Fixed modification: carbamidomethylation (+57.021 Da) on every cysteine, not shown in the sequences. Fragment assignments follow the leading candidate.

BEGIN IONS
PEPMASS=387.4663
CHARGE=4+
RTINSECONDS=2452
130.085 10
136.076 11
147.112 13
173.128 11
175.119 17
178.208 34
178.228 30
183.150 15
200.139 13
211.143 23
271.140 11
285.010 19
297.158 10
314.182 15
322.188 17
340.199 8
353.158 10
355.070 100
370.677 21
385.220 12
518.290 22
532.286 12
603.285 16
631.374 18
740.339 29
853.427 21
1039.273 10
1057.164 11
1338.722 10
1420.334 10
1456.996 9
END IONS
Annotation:
175.119 y1
603.285 y5
740.339 y6
370.677 y6(2+)
853.427 y7
532.286 y9(2+)
314.182 b2
385.220 b3
297.158 b2-NH3
Possible peptides:
1) AK[GG]AVPLIHQEGNR (high)
Mods: a diglycine remnant of ubiquitin on K2; Matched intensity: 27%; Residues the ladder does not order: A1-K2, P5-L6, Q9-N12

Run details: The sample is from Homo sapiens. Experimental condition: strain: HEK293T; material: cells; extract: K-ε-GG ubiquitin remnant peptide enrichment. Proteins were subjected to digestion with trypsin. Spectra from Orbitrap Fusion Lumos, fragmentation method HCD.